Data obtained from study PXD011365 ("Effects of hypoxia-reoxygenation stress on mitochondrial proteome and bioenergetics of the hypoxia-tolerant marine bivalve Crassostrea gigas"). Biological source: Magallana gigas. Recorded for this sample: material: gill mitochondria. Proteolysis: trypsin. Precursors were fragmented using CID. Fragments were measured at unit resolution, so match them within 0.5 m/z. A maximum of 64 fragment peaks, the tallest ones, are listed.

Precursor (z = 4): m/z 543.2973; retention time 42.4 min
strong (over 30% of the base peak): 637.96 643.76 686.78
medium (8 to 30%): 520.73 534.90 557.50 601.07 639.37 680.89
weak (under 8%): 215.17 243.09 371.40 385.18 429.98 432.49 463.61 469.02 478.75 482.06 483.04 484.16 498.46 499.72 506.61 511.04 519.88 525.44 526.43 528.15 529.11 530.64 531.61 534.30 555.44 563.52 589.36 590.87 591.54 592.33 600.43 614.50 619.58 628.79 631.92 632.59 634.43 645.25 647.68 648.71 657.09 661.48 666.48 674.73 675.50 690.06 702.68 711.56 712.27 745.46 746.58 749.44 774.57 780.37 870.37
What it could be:
- IEQLQHQLANHLALEKER - 99%
PTMs: none
Formula: C94H156N30O29
Error: -2.5 ppm
Bond coverage: 8 of 17
Stretches of unproven order: L4-Q5, Q7-L8, A9-H11, A13-R18
Labelled peaks: 745.46: y(6); 590.87: y(10)²⁺; 520.73: y(13)³⁺; 601.07: y(15)³⁺; 643.76: y(16)³⁺; 686.78: y(17)³⁺; 243.09: b(2); 749.44: b(6); 657.09: b(11)²⁺; 215.17: a(2); 746.58: y(6)+i